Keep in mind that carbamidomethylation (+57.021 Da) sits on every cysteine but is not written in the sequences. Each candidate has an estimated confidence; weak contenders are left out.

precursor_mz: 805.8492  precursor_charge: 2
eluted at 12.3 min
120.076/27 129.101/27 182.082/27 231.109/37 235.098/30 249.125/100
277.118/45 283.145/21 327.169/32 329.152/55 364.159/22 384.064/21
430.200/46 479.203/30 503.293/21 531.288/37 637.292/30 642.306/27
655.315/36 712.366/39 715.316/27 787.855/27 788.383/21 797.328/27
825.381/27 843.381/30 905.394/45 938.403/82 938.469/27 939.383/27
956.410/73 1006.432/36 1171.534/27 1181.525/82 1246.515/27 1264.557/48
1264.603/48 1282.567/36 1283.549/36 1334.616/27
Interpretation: EFYGSKEDPQTFY [near certain, 99%]
PTMs: none
Formula: C75H99N15O25
Error: -6.1 ppm
Explained intensity: 54%
Backbone bonds with an ion: 6 of 12
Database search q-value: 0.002
Protein: Serotransferrin (TF, P02787)
Position in protein: 102-114
Taxon: Homo sapiens
Ions assigned: y1 182.082; y2 329.152; y3 430.200; y5 655.315; y10 1171.534; y11 1334.616; b2 277.118; b8 956.410; b10 1181.525; b11 1282.567; b12++ 715.316; b4-H2O 479.203; b8-H2O 938.403; b8-NH3 939.383; b11-H2O 1264.557; a2 249.125; internal PQT 327.169

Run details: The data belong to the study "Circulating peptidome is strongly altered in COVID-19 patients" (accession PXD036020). Sampled organism(s): Homo sapiens. Recorded for this sample: material: citrate plasma; extract: peptides (anion exchange enrichment, C18 SPE); clinical group: SARS-CoV-2 negative control. No enzymatic digestion preceded the measurement of these peptides. Spectra were acquired on Q Exactive Plus.